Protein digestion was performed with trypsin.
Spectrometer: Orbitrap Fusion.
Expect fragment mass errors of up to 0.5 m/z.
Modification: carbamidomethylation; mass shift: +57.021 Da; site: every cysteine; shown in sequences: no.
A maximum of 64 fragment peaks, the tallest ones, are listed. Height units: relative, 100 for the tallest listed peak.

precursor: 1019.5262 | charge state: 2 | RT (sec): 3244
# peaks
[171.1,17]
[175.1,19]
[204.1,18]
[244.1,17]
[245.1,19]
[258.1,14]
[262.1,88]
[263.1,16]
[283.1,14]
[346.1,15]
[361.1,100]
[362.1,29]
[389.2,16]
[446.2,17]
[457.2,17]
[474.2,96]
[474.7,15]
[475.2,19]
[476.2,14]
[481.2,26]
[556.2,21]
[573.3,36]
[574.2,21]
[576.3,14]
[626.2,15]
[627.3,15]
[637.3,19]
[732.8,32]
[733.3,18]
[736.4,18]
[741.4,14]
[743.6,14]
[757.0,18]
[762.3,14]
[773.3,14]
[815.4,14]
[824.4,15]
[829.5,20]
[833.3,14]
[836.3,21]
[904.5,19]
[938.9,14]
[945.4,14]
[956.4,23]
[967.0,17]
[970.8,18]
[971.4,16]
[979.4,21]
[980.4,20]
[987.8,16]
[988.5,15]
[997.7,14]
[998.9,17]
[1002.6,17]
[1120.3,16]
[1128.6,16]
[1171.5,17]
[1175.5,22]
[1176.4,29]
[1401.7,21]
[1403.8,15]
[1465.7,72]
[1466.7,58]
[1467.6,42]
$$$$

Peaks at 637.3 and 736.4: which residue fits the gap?
A difference of 99.1 is observed; it matches valine (V), residue mass 99.1.

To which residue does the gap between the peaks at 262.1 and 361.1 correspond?
The peaks are 99.0 apart, matching valine (V) with residue mass 99.1.

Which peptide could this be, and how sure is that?
NM[Oxidation]VIVPEM[Oxidation]IGSVVGVYNGK
Posterior probability: 99%

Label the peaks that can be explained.
361.1 (b3); 474.2 (b4); 262.1 (b2); 1465.7 (y14); 1466.7 (y14 iso1); 573.3 (b5); 362.1 (b3 iso1); 481.2 (y4); 1401.7 (b13); 979.4 (y10); 556.2 (b5-NH3); 904.5 (y9-H2O); 637.3 (y6); 245.1 (b2-NH3); 733.3 (y14 2+); 204.1 (y2); 736.4 (y7); 446.2 (a4); 244.1 (b2-H2O); 457.2 (b4-NH3)